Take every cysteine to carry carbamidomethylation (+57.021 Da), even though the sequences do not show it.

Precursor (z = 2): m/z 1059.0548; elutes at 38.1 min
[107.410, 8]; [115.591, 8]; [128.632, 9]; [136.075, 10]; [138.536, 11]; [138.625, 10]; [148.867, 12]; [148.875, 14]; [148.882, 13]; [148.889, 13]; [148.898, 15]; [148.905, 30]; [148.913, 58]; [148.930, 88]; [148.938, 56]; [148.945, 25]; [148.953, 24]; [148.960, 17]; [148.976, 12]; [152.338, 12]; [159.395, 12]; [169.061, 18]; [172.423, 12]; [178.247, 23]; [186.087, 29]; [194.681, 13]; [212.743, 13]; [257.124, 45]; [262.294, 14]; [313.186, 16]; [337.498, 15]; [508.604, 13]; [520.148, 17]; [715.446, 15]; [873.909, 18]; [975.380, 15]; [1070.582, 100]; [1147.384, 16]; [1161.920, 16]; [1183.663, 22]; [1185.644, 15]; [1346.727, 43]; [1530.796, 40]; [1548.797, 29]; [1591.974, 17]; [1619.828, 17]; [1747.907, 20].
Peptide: GQALGAAW(ox)YLPEERPITTK
Estimated probability: 0.90
Alternative assignments: none in contention
Chemical formula: C96H149N25O29
Theoretical neutral mass: 2116.0953 Da
Fragment assignments:
1070.582,y9
257.124,b3
1346.727,y11
1530.796,y12-H2O
1548.797,y12
186.087,b2
1183.663,y10
1747.907,y15
169.061,b2-NH3
1619.828,y13
313.186,internal QAL
715.446,y6
136.075,immonium Y

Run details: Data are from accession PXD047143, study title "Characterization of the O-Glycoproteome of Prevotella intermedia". This one is from Prevotella intermedia ATCC 25611 = DSM 20706. Experimental condition: strain: ATCC 25611. Cleavage enzyme: trypsin. Instrument = Orbitrap Fusion Lumos.